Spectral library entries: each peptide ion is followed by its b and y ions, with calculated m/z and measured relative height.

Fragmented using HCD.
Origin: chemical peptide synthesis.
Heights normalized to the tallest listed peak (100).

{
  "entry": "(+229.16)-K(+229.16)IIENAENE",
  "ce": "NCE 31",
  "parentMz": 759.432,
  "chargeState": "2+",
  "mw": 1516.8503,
  "ms2": [[148.060, 4, "y1+"], [262.103, 18, "y2+"], [391.146, 2, "y3+"], [462.183, 2, "y4+"], [471.823, 20, "b4++"], [528.845, 30, "b5++"], [564.363, 42, "b6++"], [576.226, 2, "y5+"], [587.428, 11, "b1+"], [628.884, 100, "b7++"], [685.906, 73, "b8++"], [700.512, 6, "b2+"], [705.269, 1, "y6+"], [813.596, 8, "b3+"], [942.639, 7, "b4+"], [1056.682, 7, "b5+"], [1127.719, 6, "b6+"], [1256.761, 7, "b7+"]]
}

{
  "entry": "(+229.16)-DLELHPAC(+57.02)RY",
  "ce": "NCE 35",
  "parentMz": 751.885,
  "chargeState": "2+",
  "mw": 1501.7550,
  "ms2": [[182.081, 5, "y1+"], [338.182, 9, "y2+"], [345.197, 78, "b1+"], [419.237, 23, "b5++"], [458.281, 22, "b2+"], [467.763, 6, "b6++"], [498.213, 8, "y3+"], [569.250, 4, "y4+"], [583.297, 4, "b8++"], [587.324, 100, "b3+"], [661.348, 21, "b9++"], [666.303, 71, "y5+"], [700.408, 85, "b4+"], [803.362, 27, "y6+"], [837.467, 42, "b5+"], [916.446, 22, "y7+"], [1005.557, 4, "b7+"], [1045.488, 12, "y8+"], [1158.572, 28, "y9+"]]
}

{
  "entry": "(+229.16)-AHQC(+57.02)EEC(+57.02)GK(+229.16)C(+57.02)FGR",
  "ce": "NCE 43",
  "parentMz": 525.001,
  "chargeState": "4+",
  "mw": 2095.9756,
  "ms2": [[175.119, 31, "y1+"], [219.637, 28, "b2++"], [232.140, 10, "y2+"], [283.666, 32, "b3++"], [301.207, 95, "b1+"], [363.681, 11, "b4++"], [371.855, 1, "y7+++"], [379.209, 9, "y3+"], [428.203, 8, "b5++"], [438.266, 100, "b2+"], [448.752, 4, "y5++"], [477.263, 23, "y6++"], [492.724, 5, "b6++"], [520.255, 1, "b9+++"], [539.240, 13, "y4+"], [557.278, 37, "y7++"], [566.325, 16, "b3+"], [621.800, 25, "y8++"], [641.629, 2, "b12+++"], [686.321, 26, "y9++"], [726.355, 1, "b4+"], [766.336, 17, "y10++"], [855.398, 2, "b5+"], [953.519, 1, "y6+"], [1113.549, 1, "y7+"]]
}

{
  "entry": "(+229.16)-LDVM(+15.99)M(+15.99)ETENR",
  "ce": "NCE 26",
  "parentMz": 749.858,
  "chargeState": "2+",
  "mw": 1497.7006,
  "ms2": [[175.119, 27, "y1+"], [289.162, 82, "y2+"], [343.254, 41, "b1+"], [418.204, 5, "y3+"], [458.281, 100, "b2+"], [519.252, 39, "y4+"], [557.350, 18, "b3+"], [648.295, 5, "y5+"], [942.366, 6, "y7+"], [980.463, 17, "b6+"], [1041.434, 29, "y8+"], [1081.511, 6, "b7+"], [1156.461, 18, "y9+"], [1210.553, 24, "b8+"], [1324.596, 10, "b9+"]]
}

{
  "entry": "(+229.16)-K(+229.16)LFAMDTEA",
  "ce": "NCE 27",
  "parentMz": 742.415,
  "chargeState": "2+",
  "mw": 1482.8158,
  "ms2": [[219.098, 2, "y2+"], [320.145, 3, "y3+"], [435.172, 1, "y4+"], [459.812, 13, "b4++"], [525.333, 16, "b5++"], [582.846, 100, "b6++"], [587.428, 5, "b1+"], [633.370, 30, "b7++"], [697.891, 67, "b8++"], [700.512, 3, "b2+"], [847.581, 4, "b3+"], [918.618, 4, "b4+"], [1049.658, 3, "b5+"], [1164.685, 4, "b6+"]]
}